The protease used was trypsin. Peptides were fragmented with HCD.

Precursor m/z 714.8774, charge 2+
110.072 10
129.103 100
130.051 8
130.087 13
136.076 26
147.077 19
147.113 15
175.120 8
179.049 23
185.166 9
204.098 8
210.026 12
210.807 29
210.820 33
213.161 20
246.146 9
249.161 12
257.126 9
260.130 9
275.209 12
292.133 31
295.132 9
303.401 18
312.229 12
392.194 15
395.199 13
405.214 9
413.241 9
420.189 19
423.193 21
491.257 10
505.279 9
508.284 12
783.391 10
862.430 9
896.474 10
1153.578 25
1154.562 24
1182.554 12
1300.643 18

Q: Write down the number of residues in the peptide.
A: Residue count: 11.

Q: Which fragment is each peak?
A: y1-H2O at 129.103; y1-NH3 at 130.087; imm. Y at 136.076; y1 at 147.113; y2 at 275.209; y6 2+ at 392.194; b3 at 405.214; y6 at 783.391; b7 at 862.430; y7 at 896.474; y9 at 1153.578; y10 at 1300.643

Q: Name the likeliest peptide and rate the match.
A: KFEQLTDEYKK (prob. 0.99)